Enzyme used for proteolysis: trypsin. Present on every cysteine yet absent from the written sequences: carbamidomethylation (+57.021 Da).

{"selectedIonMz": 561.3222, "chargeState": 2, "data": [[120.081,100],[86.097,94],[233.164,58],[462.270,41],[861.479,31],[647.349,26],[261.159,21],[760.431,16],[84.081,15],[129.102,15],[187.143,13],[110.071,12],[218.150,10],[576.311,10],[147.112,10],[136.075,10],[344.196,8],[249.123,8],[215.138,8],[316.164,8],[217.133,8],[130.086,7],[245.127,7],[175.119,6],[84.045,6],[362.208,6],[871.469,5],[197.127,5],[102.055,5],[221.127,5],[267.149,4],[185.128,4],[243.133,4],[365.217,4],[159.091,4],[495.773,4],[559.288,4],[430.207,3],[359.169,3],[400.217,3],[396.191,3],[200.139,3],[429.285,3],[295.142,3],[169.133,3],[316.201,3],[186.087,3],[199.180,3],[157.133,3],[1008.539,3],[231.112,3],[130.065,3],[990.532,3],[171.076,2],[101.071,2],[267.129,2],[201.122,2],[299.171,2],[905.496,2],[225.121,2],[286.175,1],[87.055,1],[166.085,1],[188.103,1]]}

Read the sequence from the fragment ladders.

Since the precursor at m/z 561.3222 has charge 2+, its neutral mass is 1120.630 Da.

y series from the C-terminal end, starting value H2O + H+ (19.018):
y1 147.112: +128.094 = K
y2 218.150: +71.038 = A
y3 365.217: +147.067 = F
y4 462.270: +97.053 = P
y5 576.311: +114.041 = N
y6 647.349: +71.038 = A
y7 760.431: +113.082 = L/I
y8 861.479: +101.048 = T
y9 1008.539: +147.060 = F
What remains between the final y ion and the whole peptide (MH+)? 113.10 = L/I

b ladder, starting at 1.007 for a proton, read from the N-terminus:
b2 261.159: +260.152 = possibly F + L/I (order not shown)
b3 362.208: +101.049 = T

LFTLANPFAK is the matched peptide, and its calculated mass is 1120.628 Da. The ladders do not distinguish L from I.

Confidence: almost certain
Labelled peaks:
- 84.081: immonium K-17
- 86.097: immonium L/I
- 87.055: immonium N
- 120.081: immonium F
- 129.102: y1-18
- 130.086: y1-17
- 147.112: y1
- 157.133: LA-28 internal
- 185.128: LA internal
- 186.087: AN internal
- 187.143: TL-28 internal
- 197.127: TL-18 internal
- 200.139: y2-18
- 201.122: y2-17
- 215.138: TL internal
- 217.133: PF-28 internal
- 218.150: y2
- 221.127: FT-28 internal
- 231.112: FT-18 internal
- 233.164: a2
- 245.127: PF internal
- 249.123: FT internal
- 261.159: b2
- 286.175: TLA internal
- 299.171: LAN internal
- 316.164: PFA internal
- 344.196: b3-18
- 359.169: NPF internal
- 362.208: b3
- 365.217: y3
- 400.217: TLAN internal
- 430.207: ANPF internal
- 462.270: y4
- 495.773: y9-18^2
- 559.288: y5-17
- 576.311: y5
- 647.349: y6
- 760.431: y7
- 861.479: y8
- 990.532: y9-18
- 1008.539: y9